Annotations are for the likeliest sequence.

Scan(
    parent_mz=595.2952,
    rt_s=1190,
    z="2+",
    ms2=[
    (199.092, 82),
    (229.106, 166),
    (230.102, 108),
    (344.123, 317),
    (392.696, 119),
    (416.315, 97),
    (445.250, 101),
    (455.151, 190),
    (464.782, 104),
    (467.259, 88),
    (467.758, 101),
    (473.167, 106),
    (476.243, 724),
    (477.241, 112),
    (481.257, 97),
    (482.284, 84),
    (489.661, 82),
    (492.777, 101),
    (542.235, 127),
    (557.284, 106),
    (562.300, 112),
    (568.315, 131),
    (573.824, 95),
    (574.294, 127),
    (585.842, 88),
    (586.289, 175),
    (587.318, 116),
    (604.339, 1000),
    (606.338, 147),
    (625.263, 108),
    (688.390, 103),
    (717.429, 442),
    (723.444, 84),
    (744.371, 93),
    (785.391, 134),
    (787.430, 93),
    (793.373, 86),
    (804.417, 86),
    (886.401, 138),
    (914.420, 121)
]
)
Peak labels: b3 344.123, b4-H2O 455.151, y8++ 467.259, y8++ M+1 467.758, b4 473.167, y4 476.243, p-H2O++ 586.289, y5-NH3 587.318, y5 604.339, y6 717.429, b7 785.391, b8 914.420
Best hit: C(pyrocam)ISELKAETR, favoured

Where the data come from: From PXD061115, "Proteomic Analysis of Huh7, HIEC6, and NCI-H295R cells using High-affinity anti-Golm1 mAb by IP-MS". Origin (species): Homo sapiens. Recorded for this sample: strain: HIEC-6; treatment: control IgG pull-down; extract: immunoprecipitation. Protease used: trypsin. Instrument = Bruker Daltonics timsTOF series.